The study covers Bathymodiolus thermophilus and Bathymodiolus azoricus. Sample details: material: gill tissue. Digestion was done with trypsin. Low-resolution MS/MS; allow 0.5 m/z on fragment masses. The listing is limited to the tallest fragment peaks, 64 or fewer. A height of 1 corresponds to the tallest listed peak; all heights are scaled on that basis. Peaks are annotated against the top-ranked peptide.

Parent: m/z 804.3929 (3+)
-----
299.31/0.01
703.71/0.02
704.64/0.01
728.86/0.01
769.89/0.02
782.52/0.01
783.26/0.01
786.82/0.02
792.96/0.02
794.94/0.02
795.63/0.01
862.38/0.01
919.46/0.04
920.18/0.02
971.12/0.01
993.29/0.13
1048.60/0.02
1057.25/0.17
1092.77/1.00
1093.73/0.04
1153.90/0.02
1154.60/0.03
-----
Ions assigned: 1092.77 [y18++], 1057.25 [y17++], 993.29 [y16++], 919.46 [y15++]
Matches:
- NIAQFDALGEDKFYQM(ox)LYTK 90%
Modified residues: oxidation on M16
Intensity explained: 81%
Cleavages seen: 4 of 19
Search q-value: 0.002
Measured neutral mass: 2410.157 Da